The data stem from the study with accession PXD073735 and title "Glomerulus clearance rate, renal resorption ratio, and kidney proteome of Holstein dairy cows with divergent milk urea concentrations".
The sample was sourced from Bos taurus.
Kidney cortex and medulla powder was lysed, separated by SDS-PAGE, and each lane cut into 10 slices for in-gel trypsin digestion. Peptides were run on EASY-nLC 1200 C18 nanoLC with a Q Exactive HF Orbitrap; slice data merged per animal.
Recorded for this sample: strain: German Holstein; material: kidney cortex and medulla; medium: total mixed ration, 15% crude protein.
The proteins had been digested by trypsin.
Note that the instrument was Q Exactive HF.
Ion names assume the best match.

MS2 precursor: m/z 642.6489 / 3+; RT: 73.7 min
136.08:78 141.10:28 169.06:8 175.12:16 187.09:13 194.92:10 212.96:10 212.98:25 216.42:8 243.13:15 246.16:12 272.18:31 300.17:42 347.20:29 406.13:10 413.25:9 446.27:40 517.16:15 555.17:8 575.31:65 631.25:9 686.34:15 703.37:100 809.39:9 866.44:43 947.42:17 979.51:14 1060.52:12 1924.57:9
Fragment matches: 136.08: imm(Y) | 175.12: y1+ | 243.13: int LE | 246.16: y2+ | 272.18: a2+ | 300.17: b2+ | 347.20: y3+ | 406.13: int EEM(ox) | 413.25: b3+ | 446.27: y4+ | 575.31: y5+ | 686.34: y6-NH3+ | 703.37: y6+ | 866.44: y7+ | 947.42: b7+ | 979.51: y8+ | 1060.52: b8+
Proposed peptides:
* LWLEEEM(ox)LYQEVTAR	99%
PTMs: oxidation on M7 | Molecular formula: C86H132N20O28S | Monoisotopic mass: 1924.9241 Da | Error: +0.4 ppm | Bonds covered: 10 of 14 | Observed mass: 1924.925 Da | Order not fixed by the main ion series: L1-W2, E4-M7